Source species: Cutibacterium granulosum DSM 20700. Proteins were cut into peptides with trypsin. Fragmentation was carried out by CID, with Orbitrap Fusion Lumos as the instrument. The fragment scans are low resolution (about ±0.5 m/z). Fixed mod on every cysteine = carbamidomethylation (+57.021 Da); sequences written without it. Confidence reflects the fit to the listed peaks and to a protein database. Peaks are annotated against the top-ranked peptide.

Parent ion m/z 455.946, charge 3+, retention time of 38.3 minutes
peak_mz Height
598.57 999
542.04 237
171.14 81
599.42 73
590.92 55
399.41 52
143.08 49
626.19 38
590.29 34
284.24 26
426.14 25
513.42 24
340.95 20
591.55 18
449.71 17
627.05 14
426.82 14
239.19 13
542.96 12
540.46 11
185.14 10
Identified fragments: [(513.42, "y9²⁺"), (542.04, "y10²⁺ +G"), (598.57, "y11²⁺ +L"), (171.14, "b2 +AV"), (284.24, "b3 +L")]
Peptide: AVLGLPAEAQLRK
Assignment confidence: good, 90%
Molecular formula: C61H108N18O17 | Calculated monoisotopic mass: 1364.8140 Da | Matched intensity: 75% | Cleavages seen: 3 of 12 | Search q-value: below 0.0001 | Source protein: PRC-barrel domain-containing protein (H641_04809, U1GJB6) | Protein positions: 221-233 | Observed mass: 1364.816 Da